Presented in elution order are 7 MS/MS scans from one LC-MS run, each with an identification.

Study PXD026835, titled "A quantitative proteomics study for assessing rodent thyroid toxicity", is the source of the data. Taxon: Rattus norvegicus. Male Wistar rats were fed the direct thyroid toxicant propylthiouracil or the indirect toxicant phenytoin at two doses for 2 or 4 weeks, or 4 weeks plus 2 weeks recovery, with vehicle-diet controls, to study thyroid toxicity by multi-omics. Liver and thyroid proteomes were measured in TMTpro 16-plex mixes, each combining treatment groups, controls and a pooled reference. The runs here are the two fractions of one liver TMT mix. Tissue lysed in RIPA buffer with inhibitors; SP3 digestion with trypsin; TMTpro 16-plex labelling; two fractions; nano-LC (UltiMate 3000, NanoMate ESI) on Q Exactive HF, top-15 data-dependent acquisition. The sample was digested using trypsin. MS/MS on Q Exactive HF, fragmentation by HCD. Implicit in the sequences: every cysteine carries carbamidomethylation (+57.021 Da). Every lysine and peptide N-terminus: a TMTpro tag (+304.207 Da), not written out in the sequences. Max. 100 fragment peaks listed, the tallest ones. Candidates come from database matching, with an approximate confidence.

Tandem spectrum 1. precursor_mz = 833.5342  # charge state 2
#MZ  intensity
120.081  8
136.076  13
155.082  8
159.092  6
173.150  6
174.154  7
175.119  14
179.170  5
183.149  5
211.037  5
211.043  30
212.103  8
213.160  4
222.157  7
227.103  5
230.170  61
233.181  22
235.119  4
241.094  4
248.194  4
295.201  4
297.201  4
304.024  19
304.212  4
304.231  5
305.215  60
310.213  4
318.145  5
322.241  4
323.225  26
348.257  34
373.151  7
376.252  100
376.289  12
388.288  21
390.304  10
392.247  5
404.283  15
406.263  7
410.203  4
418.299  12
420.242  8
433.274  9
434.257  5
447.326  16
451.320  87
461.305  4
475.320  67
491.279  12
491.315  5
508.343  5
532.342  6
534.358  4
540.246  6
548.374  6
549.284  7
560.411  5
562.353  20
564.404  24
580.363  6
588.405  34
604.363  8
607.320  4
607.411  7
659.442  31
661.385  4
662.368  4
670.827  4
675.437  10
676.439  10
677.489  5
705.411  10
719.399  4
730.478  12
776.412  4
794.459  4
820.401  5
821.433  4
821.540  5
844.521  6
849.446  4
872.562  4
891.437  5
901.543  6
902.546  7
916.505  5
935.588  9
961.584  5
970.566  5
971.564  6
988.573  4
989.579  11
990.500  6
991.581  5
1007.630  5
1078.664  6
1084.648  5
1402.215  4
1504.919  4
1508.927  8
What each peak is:
- y1, 451.320
- y2, 564.404
- y3, 677.489
- y5, 821.540
- y6, 935.588
- b1, 376.252
- b2, 475.320
- b3, 588.405
- b4, 659.442
- b5, 730.478
- b6, 844.521
- b7, 901.543
- b8, 988.573
- b8-H2O, 970.566
- a1, 348.257
- a2, 447.326
- a3, 560.411
- internal VL, 213.160
- tag ion, 305.215
- b7 M+1, 902.546
- b8-H2O M+1, 971.564
- b8 M+1, 989.579
Interpretation: AVLAANGSILK picked at isotope +1 (99%)
Mods: only the fixed ones; Formula: C63[13C]14H135N15[15N]4O20; Theoretical neutral mass: 1664.0482 Da; Measured neutral mass: 1665.054 Da (M+1 peak); Order not shown by the fragments: none

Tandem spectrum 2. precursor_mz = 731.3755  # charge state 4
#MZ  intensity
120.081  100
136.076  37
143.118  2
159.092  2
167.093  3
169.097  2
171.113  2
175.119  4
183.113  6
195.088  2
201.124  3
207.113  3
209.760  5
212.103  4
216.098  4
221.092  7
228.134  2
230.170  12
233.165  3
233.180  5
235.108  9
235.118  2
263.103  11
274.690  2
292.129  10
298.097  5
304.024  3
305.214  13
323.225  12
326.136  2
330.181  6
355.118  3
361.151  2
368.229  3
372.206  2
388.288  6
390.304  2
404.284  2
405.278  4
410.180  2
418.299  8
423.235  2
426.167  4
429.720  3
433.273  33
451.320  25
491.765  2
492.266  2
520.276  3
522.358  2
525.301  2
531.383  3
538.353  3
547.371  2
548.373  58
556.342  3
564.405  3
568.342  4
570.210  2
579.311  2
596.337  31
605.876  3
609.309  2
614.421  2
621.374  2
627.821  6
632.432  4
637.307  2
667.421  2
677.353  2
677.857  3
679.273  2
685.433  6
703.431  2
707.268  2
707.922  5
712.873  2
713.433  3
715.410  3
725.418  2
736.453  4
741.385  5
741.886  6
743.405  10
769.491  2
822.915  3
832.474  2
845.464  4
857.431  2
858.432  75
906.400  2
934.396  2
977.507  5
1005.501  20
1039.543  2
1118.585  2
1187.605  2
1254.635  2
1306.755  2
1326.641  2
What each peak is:
- y1, 451.320
- y2, 548.373
- y2 2+, 274.690
- y3, 685.433
- y4, 845.464
- y4 2+, 423.235
- y5 2+, 491.765
- y6, 1039.543
- y6 2+, 520.276
- y8, 1254.635
- y8 2+, 627.821
- y9 2+, 677.353
- y10 2+, 712.873
- y11 2+, 741.385
- y12 2+, 822.915
- b1, 433.273
- b2, 596.337
- b3, 743.405
- b4, 858.432
- b5, 1005.501
- b6, 1118.585
- y3-H2O, 667.421
- b2-NH3, 579.311
- b7-H2O, 1187.605
- a1, 405.278
- a2, 568.342
- a3, 715.410
- a5, 977.507
- internal AV-CO, 143.118
- internal GH-CO, 167.093
- internal AV, 171.113
- internal LS-H2O, 183.113
- internal GH, 195.088
- internal LS, 201.124
- internal AY-CO, 207.113
- internal SQ, 216.098
- internal YG, 221.092
- internal GAV, 228.134
- internal AY, 235.108
- internal HP, 235.118
- internal FD, 263.103
- internal AYG, 292.129
- internal HC, 298.097
- internal GHC, 355.118
- internal SQGH, 410.180
- internal YFD, 426.167
- immonium F, 120.081
- immonium Y, 136.076
- tag ion, 305.214
- y5 2+ M+1, 492.266
- y9 2+ M+1, 677.857
- y11 2+ M+1, 741.886
Interpretation: QYFDFLSAYGAVSQGHCHPK picked at isotope +2 (99%)
Mods: only the fixed ones; Formula: C121[13C]14H196N30[15N]4O36S; Theoretical neutral mass: 2919.4623 Da; Protein match: Ornithine aminotransferase, mitochondrial (Oat, P04182); Measured neutral mass: 2921.473 Da (M+2 peak); Order not shown by the fragments: S7-A8, S13-Q14

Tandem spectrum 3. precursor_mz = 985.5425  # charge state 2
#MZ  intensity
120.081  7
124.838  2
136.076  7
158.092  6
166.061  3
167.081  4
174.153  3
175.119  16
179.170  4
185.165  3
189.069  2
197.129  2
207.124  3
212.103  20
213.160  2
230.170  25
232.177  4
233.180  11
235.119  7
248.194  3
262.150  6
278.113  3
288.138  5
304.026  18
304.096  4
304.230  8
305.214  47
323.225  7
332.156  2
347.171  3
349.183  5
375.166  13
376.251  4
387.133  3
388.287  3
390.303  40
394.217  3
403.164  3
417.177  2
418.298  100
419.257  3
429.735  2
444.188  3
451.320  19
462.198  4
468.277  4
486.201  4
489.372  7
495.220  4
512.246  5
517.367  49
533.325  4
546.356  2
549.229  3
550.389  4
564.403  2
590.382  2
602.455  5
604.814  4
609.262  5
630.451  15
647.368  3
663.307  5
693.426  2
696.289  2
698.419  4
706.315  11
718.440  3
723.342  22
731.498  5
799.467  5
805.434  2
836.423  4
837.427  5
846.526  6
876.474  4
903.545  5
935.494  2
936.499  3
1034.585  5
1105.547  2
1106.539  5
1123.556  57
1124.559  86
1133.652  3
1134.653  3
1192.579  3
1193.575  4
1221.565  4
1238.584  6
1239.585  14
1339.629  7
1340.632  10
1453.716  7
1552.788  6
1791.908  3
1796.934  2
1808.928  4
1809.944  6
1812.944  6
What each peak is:
- y1, 175.119
- y2, 262.150
- y3, 349.183
- y4, 512.246
- y6, 723.342
- y7, 836.423
- y8, 935.494
- y10, 1123.556
- y11, 1238.584
- y12, 1339.629
- b1, 418.298
- b2, 517.367
- b3, 630.451
- b4, 731.498
- b5, 846.526
- b6, 903.545
- b7, 1034.585
- b8, 1133.652
- y1-NH3, 158.092
- y3-NH3, 332.156
- y4-NH3, 495.220
- y5-NH3, 609.262
- y6-NH3, 706.315
- y10-H2O, 1105.547
- y10-NH3, 1106.539
- y11-NH3, 1221.565
- a1, 390.303
- a2, 489.372
- a3, 602.455
- internal VI-CO, 185.165
- internal GM, 189.069
- internal PN, 212.103
- internal VI, 213.160
- internal NY, 278.113
- internal GMV, 288.138
- internal N[Deamidated]GM, 304.096
- internal PNY, 375.166
- internal N[Deamidated]GMV, 403.164
- internal PNYS, 462.198
- internal PNYSS, 549.229
- immonium Y, 136.076
- tag ion, 305.214
- y7 M+1, 837.427
- y8 M+1, 936.499
- y10 M+1, 1124.559
- b8 M+1, 1134.653
- y11 M+1, 1239.585
- y12 M+1, 1340.632
Interpretation: LVITN[Deamidated]GMVIPNYSSR picked at isotope +1 (90%)
Mods: deamidation on N5; Formula: C81[13C]7H146N20[15N]2O26S; Theoretical neutral mass: 1968.0675 Da; Protein match: Urocanate hydratase (Uroc1, D3ZIC2); Measured neutral mass: 1969.070 Da (M+1 peak); Order not shown by the fragments: P10-N11

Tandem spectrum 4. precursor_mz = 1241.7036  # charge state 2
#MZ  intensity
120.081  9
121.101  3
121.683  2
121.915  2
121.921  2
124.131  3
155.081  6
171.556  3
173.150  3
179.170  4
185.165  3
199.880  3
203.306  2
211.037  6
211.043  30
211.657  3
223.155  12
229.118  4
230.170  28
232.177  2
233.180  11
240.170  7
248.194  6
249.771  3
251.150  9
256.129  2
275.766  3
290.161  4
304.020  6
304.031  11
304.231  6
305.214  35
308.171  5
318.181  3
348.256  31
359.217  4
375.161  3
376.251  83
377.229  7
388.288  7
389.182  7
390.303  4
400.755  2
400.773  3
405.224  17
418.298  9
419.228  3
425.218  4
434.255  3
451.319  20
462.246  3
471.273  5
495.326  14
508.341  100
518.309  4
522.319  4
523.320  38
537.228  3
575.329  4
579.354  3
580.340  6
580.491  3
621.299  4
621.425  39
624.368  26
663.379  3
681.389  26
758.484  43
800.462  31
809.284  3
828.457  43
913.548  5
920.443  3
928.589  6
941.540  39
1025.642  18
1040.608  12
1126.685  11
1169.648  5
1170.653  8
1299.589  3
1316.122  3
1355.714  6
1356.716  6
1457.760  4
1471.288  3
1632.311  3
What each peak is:
- y1, 451.319
- y2, 508.341
- y3, 621.425
- y4, 758.484
- y6, 928.589
- y7, 1025.642
- y8, 1126.685
- b1, 376.251
- b2, 523.320
- b3, 624.368
- b4, 681.389
- b5, 828.457
- b6, 941.540
- b7, 1040.608
- b8, 1169.648
- b10, 1355.714
- b4-H2O, 663.379
- a1, 348.256
- a2, 495.326
- a5, 800.462
- a6, 913.548
- internal PG, 155.081
- internal IH-CO, 223.155
- internal VE, 229.118
- internal IH, 251.150
- internal TPG, 256.129
- internal GIH, 308.171
- internal GFI, 318.181
- internal PGIH, 405.224
- internal TGFI, 419.228
- internal PGIHI, 518.309
- internal PGIHIG, 575.329
- immonium F, 120.081
- tag ion, 305.214
- b8 M+1, 1170.653
- b10 M+1, 1356.716
Interpretation: AFTGFIVEADTPGIHIGK picked at isotope +1 (99%)
Mods: only the fixed ones; Formula: C103[13C]14H183N23[15N]4O31; Theoretical neutral mass: 2480.3924 Da; Protein match: Medium-chain specific acyl-CoA dehydrogenase, mitochondrial (Acadm, P08503); Measured neutral mass: 2481.393 Da (M+1 peak); Order not shown by the fragments: A9-D10, G13-I14

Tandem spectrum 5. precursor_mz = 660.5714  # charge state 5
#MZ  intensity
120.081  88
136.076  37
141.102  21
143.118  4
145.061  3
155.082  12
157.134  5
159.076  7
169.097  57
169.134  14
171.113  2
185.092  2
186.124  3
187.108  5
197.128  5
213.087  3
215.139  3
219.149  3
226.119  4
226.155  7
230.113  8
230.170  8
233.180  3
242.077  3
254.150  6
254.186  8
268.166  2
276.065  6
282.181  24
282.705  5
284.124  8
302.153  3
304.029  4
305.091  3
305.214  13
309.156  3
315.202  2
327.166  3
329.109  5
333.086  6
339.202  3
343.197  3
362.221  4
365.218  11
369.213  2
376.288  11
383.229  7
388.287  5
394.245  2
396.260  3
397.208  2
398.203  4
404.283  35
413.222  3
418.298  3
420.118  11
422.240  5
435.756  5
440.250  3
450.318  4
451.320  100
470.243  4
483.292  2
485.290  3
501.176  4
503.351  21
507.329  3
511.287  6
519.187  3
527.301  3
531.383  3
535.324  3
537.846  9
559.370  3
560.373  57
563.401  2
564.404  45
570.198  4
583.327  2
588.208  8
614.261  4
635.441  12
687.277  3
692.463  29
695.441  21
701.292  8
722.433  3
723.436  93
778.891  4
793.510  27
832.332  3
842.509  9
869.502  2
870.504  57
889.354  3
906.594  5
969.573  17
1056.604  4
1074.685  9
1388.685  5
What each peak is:
- y1, 451.320
- y2, 564.404
- y2 2+, 282.705
- y3, 635.441
- y4, 692.463
- y5, 793.510
- y6, 906.594
- y8, 1074.685
- y8 2+, 537.846
- b1, 404.283
- b2, 503.351
- b3, 560.373
- b4, 723.436
- b5, 870.504
- b6, 969.573
- b7, 1056.604
- b10, 1388.685
- a1, 376.288
- a4, 695.441
- a5, 842.509
- internal PA-CO, 141.102
- internal GI-CO, 143.118
- internal SG, 145.061
- internal GP, 155.082
- internal TG, 159.076
- internal PA, 169.097
- internal PV-CO, 169.134
- internal GI, 171.113
- internal DP-CO, 185.092
- internal VS, 187.108
- internal PV, 197.128
- internal DP, 213.087
- internal IT, 215.139
- internal TGA, 230.113
- internal GPV, 254.150
- internal IGP, 268.166
- internal CD, 276.065
- internal PAI, 282.181
- internal DPA, 284.124
- internal IMG, 302.153
- internal SGC, 305.091
- internal GCD, 333.086
- internal AITG, 343.197
- internal PVPA, 365.218
- internal PAIT, 383.229
- internal DPAI, 397.208
- internal PAIM, 413.222
- internal SGCD, 420.118
- internal PAITG, 440.250
- internal PAIMG, 470.243
- internal PAITGA, 511.287
- internal PAIMGI, 583.327
- immonium F, 120.081
- immonium Y, 136.076
- tag ion, 305.214
Interpretation: VVGYFVSGCDPAIMGIGPVPAITGALK picked at isotope +1 (99%)
Mods: only the fixed ones; Formula: C139[13C]14H247N31[15N]4O40S2; Theoretical neutral mass: 3296.8162 Da; Protein match: 3-ketoacyl-CoA thiolase, mitochondrial (Acaa2, P13437); Measured neutral mass: 3297.821 Da (M+1 peak); Order not shown by the fragments: G8-D10, P11-V19, P20-A21

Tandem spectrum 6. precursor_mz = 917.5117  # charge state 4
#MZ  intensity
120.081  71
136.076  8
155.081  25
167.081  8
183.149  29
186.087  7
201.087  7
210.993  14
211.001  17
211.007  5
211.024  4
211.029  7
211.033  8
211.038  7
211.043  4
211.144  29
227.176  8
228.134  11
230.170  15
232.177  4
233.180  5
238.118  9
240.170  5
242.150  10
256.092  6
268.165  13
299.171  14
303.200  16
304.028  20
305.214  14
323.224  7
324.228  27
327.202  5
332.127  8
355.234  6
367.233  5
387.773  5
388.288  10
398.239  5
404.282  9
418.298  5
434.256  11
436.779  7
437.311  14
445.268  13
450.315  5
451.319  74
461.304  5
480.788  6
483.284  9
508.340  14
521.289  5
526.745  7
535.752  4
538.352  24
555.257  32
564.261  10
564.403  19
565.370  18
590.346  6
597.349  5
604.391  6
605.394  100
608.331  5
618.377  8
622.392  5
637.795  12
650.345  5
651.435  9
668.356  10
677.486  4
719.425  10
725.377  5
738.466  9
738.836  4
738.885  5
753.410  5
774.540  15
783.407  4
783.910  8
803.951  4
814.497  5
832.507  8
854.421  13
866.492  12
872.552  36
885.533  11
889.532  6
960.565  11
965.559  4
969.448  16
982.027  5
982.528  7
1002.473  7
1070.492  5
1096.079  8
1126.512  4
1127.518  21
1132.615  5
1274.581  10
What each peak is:
- y1, 451.319
- y2, 508.340
- y3, 605.394
- y3 2+, 303.200
- y6, 872.552
- y6 2+, 436.779
- b1, 434.256
- b2, 521.289
- b3, 668.356
- b4, 725.377
- b5, 854.421
- b6, 969.448
- b7, 1070.492
- b8, 1127.518
- b9, 1274.581
- b3-H2O, 650.345
- internal IPG, 268.165
- internal LNA, 299.171
- internal IPI, 324.228
- internal VLN, 327.202
- internal MAE, 332.127
- internal LLQ, 355.234
- internal VLNA, 398.239
- internal IPIL, 437.311
- internal PILLQ, 565.370
- immonium F, 120.081
- tag ion, 305.214
Interpretation: ESFGEDTGFMAEVLNAIPILLQIPGLPGK picked at isotope +2 (90%)
Mods: only the fixed ones; Formula: C156[13C]14H272N34[15N]4O48S; Theoretical neutral mass: 3664.0083 Da; Protein match: Cytochrome P450 2D26 (Cyp2d26, P10634); Measured neutral mass: 3666.018 Da (M+2 peak); Order not shown by the fragments: M10-I23, P24-L26

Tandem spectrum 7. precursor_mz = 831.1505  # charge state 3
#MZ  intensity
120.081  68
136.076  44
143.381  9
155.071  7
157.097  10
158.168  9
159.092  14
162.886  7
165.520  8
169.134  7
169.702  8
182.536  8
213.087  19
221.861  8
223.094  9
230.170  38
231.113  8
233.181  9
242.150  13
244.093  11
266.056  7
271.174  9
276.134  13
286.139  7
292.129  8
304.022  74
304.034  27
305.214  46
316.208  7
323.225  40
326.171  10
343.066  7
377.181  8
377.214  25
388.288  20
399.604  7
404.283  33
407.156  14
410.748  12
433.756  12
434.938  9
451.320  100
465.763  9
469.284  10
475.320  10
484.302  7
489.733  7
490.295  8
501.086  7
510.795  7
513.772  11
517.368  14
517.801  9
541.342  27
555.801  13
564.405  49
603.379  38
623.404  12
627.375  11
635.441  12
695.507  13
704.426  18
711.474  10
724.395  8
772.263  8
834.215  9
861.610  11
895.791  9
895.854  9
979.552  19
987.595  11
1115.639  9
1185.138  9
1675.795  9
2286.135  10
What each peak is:
- y1, 451.320
- y2, 564.405
- y3, 635.441
- y5, 861.610
- b2, 490.295
- b3, 603.379
- b4, 704.426
- b6, 979.552
- internal TFQ, 377.181
- internal YQD, 407.156
- immonium F, 120.081
- immonium Y, 136.076
- tag ion, 305.214
Interpretation: NAITFQMYQDIILALK picked at isotope +1 (99%)
Mods: only the fixed ones; Formula: C103[13C]14H190N22[15N]4O30S; Theoretical neutral mass: 2489.4213 Da; Protein match: Enoyl-CoA delta isomerase 2 (Eci2, Q5XIC0); Measured neutral mass: 2490.430 Da (M+1 peak); Order not shown by the fragments: N1-A2, F5-Q6, M7-I11